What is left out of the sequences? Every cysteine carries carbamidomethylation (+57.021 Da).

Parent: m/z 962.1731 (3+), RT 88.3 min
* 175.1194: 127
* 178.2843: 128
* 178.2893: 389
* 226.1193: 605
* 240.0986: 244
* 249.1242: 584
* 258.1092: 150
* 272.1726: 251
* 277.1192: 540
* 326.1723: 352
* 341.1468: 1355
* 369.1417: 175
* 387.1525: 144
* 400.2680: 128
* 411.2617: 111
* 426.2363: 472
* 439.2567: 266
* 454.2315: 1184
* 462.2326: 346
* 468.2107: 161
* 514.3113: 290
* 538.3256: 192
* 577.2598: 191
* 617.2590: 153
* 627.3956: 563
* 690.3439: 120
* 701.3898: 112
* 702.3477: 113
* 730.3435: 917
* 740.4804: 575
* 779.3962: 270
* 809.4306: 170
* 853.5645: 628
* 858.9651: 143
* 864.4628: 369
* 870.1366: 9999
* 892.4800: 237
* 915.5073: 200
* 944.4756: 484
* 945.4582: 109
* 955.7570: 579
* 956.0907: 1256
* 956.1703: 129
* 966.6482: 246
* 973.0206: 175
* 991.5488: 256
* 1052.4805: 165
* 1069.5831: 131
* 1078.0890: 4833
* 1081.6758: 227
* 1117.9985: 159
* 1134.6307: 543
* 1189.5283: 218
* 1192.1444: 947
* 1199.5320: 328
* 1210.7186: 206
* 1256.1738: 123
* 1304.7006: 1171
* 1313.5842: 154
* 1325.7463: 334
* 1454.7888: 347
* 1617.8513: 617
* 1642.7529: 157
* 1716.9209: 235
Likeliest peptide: FEPQDIPLDIVYEDEDIIIINKPR (0.99)
PTMs: none
Elemental formula: C132H206N30O42
Matched intensity: 80%
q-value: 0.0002
Neutral mass: 2883.497 Da
Annotated peaks:
m/z 175.1194: y1
m/z 226.1193: internal-PQ
m/z 249.1242: a2
m/z 272.1726: y2
m/z 277.1192: b2
m/z 326.1723: internal-DIP
m/z 341.1468: internal-PQD
m/z 400.2680: y3
m/z 439.2567: internal-DIPL
m/z 454.2315: internal-PQDI
m/z 514.3113: y4
m/z 538.3256: internal-PLDIV
m/z 617.2590: b5
m/z 627.3956: y5
m/z 701.3898: internal-PLDIVY
m/z 702.3477: a6
m/z 730.3435: b6
m/z 740.4804: y6
m/z 809.4306: y13^2+
m/z 853.5645: y7
m/z 858.9651: y14^2+
m/z 870.1366: y22^3+
m/z 915.5073: y15^2+
m/z 956.1703: precursor-H2O^3+
m/z 966.6482: y8
m/z 973.0206: y16^2+
m/z 1069.5831: y18-NH3^2+
m/z 1078.0890: y18^2+
m/z 1081.6758: y9
m/z 1134.6307: y19^2+
m/z 1192.1444: y20^2+
m/z 1210.7186: y10
m/z 1256.1738: y21^2+
m/z 1304.7006: y22^2+
m/z 1325.7463: y11
m/z 1454.7888: y12
m/z 1617.8513: y13
m/z 1716.9209: y14

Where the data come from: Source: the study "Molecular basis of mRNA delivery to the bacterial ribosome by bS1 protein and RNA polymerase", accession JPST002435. In terms of species, the sample is from Escherichia coli. The sample: fraction: peptide SEC fraction 7. The digestion used trypsin. Mass spectrometer Orbitrap Fusion Lumos, fragmentation HCD.